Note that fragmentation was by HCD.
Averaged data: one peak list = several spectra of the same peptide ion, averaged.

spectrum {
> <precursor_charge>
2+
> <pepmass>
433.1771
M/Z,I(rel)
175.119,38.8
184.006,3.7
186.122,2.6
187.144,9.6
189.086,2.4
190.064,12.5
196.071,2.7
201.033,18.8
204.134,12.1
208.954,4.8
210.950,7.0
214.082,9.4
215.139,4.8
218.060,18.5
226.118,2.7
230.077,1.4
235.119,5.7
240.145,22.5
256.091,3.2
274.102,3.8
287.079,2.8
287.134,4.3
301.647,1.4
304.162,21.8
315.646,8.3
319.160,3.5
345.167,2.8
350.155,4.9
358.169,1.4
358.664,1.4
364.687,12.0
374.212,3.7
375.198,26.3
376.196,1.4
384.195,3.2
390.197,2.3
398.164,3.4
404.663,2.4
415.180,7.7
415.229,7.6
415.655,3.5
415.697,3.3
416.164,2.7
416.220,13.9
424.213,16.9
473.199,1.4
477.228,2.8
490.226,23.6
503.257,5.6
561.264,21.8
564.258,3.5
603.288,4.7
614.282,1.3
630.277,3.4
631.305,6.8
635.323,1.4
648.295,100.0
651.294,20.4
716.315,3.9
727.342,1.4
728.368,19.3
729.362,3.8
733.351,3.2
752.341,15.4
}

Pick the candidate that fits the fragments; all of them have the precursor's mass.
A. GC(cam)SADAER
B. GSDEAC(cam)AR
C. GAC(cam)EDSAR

A = GC(cam)SADAER. Compare the matched b and y ions: 8 for A, 3 for B and 2 for C.

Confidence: 0.99
Fragment annotation:
| m/z | ion |
|---|---|
| 175.119 | y1 |
| 304.162 | y2 |
| 375.198 | y3 |
| 490.226 | y4 |
| 561.264 | y5 |
| 648.295 | y6 |
| 404.663 | y7++ |
| 218.060 | b2 |
| 287.134 | y2-NH3 |
| 358.169 | y3-NH3 |
| 473.199 | y4-NH3 |
| 315.646 | y6-H2O++ |
| 287.079 | b3-H2O |
| 190.064 | a2 |
| 256.091 | int(SAD-H2O) |
| 274.102 | int(SAD) |
| 376.196 | y3 isotope |